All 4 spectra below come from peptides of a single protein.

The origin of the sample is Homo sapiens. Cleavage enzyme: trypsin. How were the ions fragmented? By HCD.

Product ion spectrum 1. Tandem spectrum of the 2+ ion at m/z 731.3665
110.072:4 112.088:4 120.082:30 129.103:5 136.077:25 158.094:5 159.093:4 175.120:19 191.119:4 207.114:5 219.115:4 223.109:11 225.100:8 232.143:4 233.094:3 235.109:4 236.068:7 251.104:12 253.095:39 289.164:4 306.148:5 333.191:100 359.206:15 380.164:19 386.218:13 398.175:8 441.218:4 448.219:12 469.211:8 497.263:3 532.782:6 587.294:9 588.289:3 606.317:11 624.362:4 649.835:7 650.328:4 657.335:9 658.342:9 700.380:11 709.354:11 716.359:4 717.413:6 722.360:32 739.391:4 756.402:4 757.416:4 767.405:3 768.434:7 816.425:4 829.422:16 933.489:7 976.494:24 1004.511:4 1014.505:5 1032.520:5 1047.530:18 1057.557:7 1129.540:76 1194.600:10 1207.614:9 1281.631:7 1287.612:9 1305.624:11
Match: YSFAFELRDTGR (confident)
Identified fragments: R-NH3 immonium = 112.088, F immonium = 120.082, Y immonium = 136.077, y1-NH3 = 158.094, y1 = 175.120, internal-FA-CO = 191.119, internal-SF-CO = 207.114, internal-FA = 219.115, a2 = 223.109, y2 = 232.143, b2-H2O = 233.094, internal-SF = 235.109, b2 = 251.104, internal-SFA = 306.148, y3 = 333.191, y6²⁺ = 359.206, b3-H2O = 380.164, b3 = 398.175, a4 = 441.218, y4 = 448.219, b4 = 469.211, y8²⁺ = 497.263, y9²⁺ = 532.782, y5-NH3 = 587.294, y10²⁺ = 606.317, y11²⁺ = 649.835, y6-NH3 = 700.380, y6 = 717.413, precursor-H2O²⁺ = 722.360, y7-NH3 = 829.422, y8-NH3 = 976.494, b8 = 1014.505, y9-NH3 = 1047.530, b9 = 1129.540, y10-NH3 = 1194.600, y11-NH3 = 1281.631, b11 = 1287.612

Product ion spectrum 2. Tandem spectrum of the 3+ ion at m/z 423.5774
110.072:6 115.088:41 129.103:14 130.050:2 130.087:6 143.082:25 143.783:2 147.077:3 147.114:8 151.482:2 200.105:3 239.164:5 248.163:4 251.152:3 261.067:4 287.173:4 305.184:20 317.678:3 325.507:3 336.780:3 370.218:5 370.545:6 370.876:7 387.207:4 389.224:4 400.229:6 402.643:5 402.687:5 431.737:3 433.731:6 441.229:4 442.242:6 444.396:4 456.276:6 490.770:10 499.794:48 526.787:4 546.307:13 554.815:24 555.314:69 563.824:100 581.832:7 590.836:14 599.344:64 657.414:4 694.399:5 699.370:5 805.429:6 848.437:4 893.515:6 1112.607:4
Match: AAQSLRSLHGTK (confident)
Identified fragments: H immonium = 110.072, a2 = 115.088, y1-H2O = 129.103, y1-NH3 = 130.087, b2 = 143.082, y1 = 147.114, internal-AQ = 200.105, y2 = 248.163, internal-LH = 251.152, y3-H2O = 287.173, y3 = 305.184, y4 = 442.242, y8²⁺ = 456.276, y9²⁺ = 499.794, y10-H2O²⁺ = 554.815, y10-NH3²⁺ = 555.314, y10²⁺ = 563.824, y11²⁺ = 599.344

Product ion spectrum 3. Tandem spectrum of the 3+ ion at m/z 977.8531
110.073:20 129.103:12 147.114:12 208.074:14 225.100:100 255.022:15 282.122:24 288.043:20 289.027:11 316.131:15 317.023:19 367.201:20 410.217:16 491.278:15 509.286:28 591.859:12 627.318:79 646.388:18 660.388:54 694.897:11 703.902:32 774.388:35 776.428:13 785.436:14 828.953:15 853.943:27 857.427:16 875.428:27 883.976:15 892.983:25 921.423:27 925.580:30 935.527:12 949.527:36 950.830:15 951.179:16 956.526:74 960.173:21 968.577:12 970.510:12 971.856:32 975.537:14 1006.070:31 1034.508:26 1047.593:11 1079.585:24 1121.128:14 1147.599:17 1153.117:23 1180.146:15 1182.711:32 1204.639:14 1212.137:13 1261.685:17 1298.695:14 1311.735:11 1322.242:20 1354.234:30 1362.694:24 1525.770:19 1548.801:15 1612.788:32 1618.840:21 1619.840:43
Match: SHGKVKAFITLHSYSQLLM[+15.9949]FPYGYK (confident)
Identified fragments: H immonium = 110.073, y1-H2O = 129.103, y1 = 147.114, b2 = 225.100, b3 = 282.122, y3 = 367.201, b4 = 410.217, b5-H2O = 491.278, b5 = 509.286, b11²⁺ = 591.859, y5 = 627.318, b12²⁺ = 660.388, b13-H2O²⁺ = 694.897, b13²⁺ = 703.902, y6 = 774.388, b14-H2O²⁺ = 776.428, b14²⁺ = 785.436, b15²⁺ = 828.953, y7-CH4SO = 857.427, y14²⁺ = 875.428, b16-H2O²⁺ = 883.976, b16²⁺ = 892.983, y7 = 921.423, b17²⁺ = 949.527, precursor-CH4SO³⁺ = 956.526, b9 = 968.577, y8-CH4SO = 970.510, precursor-H2O³⁺ = 971.856, b18²⁺ = 1006.070, y8 = 1034.508, b19²⁺ = 1079.585, y9 = 1147.599, b20²⁺ = 1153.117, b11 = 1182.711, y20²⁺ = 1212.137, y11-CH4SO = 1298.695, y23²⁺ = 1354.234, y11 = 1362.694, y13 = 1612.788

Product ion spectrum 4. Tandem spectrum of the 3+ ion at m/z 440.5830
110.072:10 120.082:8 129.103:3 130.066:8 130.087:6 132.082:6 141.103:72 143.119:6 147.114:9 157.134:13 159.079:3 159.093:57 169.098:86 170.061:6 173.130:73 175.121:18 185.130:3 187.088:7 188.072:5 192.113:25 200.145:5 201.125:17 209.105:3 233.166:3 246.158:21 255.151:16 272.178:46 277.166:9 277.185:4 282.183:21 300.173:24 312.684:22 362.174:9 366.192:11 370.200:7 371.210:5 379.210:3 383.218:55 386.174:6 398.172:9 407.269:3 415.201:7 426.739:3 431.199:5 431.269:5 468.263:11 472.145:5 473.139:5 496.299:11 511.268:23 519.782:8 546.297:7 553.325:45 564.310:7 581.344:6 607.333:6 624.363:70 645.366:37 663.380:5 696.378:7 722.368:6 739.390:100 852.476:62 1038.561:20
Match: PAIWLDAGIHAR (confident)
Identified fragments: H immonium = 110.072, a2 = 141.103, internal-AI-CO = 157.134, W immonium = 159.093, b2 = 169.098, y1 = 175.121, internal-AI = 185.130, y3²⁺ = 192.113, internal-HA = 209.105, y2 = 246.158, internal-IW-CO = 272.178, y5²⁺ = 277.166, b3 = 282.183, internal-IW = 300.173, y6²⁺ = 312.684, y3-NH3 = 366.192, y7²⁺ = 370.200, internal-AIW = 371.210, internal-AGIH = 379.210, y3 = 383.218, internal-WLD = 415.201, y8²⁺ = 426.739, b4 = 468.263, y4 = 496.299, y9-NH3²⁺ = 511.268, y9²⁺ = 519.782, y5 = 553.325, b11-H2O²⁺ = 564.310, b5 = 581.344, y6-NH3 = 607.333, y6 = 624.363, b6 = 696.378, y7-NH3 = 722.368, y7 = 739.390, y8 = 852.476, y9 = 1038.561

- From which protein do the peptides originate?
  Carboxypeptidase A2 (CPA2, P48052).

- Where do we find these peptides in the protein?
  PAIWLDAGIHAR (170-181), SHGKVKAFITLHSYSQLLMFPYGYK (295-319), AAQSLRSLHGTK (336-347), YSFAFELRDTGR (375-386).

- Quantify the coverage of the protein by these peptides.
  15% of the protein: 61 of 419 residues.